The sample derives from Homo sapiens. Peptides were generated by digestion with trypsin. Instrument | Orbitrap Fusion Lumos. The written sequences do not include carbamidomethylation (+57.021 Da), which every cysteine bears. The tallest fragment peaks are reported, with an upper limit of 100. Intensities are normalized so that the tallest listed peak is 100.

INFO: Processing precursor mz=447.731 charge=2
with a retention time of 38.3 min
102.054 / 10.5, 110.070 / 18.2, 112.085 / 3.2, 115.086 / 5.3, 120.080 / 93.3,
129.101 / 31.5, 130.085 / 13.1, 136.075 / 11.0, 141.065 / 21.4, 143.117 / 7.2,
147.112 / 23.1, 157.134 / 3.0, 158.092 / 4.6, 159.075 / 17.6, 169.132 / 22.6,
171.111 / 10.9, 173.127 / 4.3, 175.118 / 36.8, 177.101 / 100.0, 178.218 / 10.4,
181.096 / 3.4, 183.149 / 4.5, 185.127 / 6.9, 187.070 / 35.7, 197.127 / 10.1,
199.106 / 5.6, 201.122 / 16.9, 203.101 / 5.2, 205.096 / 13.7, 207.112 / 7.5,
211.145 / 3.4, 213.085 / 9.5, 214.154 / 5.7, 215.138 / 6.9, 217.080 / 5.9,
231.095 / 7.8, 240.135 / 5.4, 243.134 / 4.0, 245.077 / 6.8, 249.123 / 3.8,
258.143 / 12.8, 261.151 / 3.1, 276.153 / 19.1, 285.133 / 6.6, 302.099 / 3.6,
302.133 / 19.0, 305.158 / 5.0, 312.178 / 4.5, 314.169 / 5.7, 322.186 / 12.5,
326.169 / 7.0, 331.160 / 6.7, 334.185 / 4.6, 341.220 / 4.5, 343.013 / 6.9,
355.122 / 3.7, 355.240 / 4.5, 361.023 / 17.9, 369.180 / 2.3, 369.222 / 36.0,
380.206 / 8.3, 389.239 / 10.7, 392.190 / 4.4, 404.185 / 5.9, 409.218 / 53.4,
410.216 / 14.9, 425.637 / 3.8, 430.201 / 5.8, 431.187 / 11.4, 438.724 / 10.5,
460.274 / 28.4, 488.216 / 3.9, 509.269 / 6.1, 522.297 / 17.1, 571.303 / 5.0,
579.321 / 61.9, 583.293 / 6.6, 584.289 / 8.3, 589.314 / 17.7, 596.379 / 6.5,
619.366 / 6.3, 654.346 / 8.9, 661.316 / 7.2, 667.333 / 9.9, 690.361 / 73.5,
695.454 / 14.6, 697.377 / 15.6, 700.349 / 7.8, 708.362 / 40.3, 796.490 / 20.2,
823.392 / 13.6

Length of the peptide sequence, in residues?
8 residues.

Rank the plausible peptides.
GFTEALEK
Match confidence: very strong, 99%
Next best: none

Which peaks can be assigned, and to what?
y1 +K (147.112) | y2 +E (276.153) | y3 +L (389.239) | y4 +A (460.274) | y5 +E (589.314) | y6 +T (690.361) | b2 +GF (205.096) | y1-H2O (129.101) | y1-NH3 (130.085) | y2-H2O (258.143) | y5-H2O (571.303) | y7-H2O++ (410.216) | a2 (177.101) | prec-H2O++ (438.724) | internal TEA (302.133) | internal EAL (314.169) | immonium E (102.054) | immonium F (120.080)
Apparently also in the isolation window: ADEGISFR, charge 2, m/z 447.72; its peaks: y1 (175.118) | b2 (187.070) | y2 (322.186) | y3 (409.218) | y4 (522.297) | y5 (579.321) | y6 (708.362) | y7 (823.392)